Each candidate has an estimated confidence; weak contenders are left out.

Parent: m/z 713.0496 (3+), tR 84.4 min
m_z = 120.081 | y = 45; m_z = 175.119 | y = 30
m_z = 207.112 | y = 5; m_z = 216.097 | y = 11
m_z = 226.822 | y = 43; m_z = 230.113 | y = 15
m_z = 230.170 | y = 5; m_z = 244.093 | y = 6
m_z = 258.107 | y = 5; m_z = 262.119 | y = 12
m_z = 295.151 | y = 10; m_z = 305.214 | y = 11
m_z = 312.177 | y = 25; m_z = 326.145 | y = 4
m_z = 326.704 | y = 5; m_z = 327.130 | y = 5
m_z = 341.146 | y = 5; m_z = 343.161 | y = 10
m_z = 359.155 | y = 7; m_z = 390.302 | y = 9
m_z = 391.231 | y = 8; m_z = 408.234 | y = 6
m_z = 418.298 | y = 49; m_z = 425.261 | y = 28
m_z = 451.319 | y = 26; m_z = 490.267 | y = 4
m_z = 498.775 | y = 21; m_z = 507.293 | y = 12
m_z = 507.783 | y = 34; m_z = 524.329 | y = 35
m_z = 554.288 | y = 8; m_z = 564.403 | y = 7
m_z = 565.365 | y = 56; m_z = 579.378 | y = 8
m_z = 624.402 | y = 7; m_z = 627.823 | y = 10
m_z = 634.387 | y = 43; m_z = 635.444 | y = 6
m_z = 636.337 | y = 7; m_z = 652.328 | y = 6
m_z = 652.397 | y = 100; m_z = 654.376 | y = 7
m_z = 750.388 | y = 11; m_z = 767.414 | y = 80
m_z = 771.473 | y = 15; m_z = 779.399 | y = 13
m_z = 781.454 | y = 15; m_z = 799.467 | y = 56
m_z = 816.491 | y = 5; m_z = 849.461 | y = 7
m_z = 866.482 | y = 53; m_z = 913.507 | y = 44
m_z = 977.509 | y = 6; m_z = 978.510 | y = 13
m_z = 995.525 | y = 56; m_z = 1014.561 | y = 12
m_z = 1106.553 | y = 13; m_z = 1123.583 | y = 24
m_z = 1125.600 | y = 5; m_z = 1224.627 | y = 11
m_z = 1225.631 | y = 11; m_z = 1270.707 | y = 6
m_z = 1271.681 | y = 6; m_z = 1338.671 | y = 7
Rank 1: [+304.2071]-LFSFNTQEVNEVLHR (0.99)
Modifications: a TMTpro tag on the N-terminus
Elemental formula: C90[13C]7H150N24[15N]2O28
Monoisotopic mass: 2136.1288 Da
Precursor mass error: -0.9 ppm
Share of listed intensity explained: 77%
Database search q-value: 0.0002
Protein match: Uncharacterized protein (Bd0871, Q6MPI2)
Matched peaks:
- b3, 652.397
- y6, 767.414
- b4, 799.467
- y8, 995.525
- b2, 565.365
- y7, 866.482
- b1, 418.298
- imm F, 120.081
- b5, 913.507
- b3-H2O, 634.387
- y4, 524.329
- y1, 175.119
- y3, 425.261
- y2, 312.177
- y9, 1123.583
- b4-H2O, 781.454
- a4, 771.473
- int(TQ), 230.113
- y9-NH3, 1106.553
- b6, 1014.561
- int(FN), 262.119
- y10 isotope, 1225.631
- int(NT), 216.097
- y6-NH3, 750.388
- cleaved tag, 305.214
- y10, 1224.627
- y2-NH3, 295.151
- int(EVN), 343.161
- a1, 390.302
- y11, 1338.671
- y7-NH3, 849.461
- int(TQE), 359.155
- a3, 624.402
- y3-NH3, 408.234
- int(NE), 244.093
- y8-H2O, 977.509
- int(QE), 258.107
- int(TQE-H2O), 341.146

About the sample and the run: The sample material stems from Bdellovibrio bacteriovorus HD100. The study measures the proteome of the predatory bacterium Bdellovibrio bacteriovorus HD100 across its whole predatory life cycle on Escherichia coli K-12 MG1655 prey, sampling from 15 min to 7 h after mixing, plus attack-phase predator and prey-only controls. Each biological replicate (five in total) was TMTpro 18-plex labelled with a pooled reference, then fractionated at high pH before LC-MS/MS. Sample details: strain: HD100 and K-12 MG1655; material: cell pellet; genotype: wild type; medium: Ca/HEPES buffer. The sample was digested using trypsin. The instrument used was Orbitrap Fusion Lumos.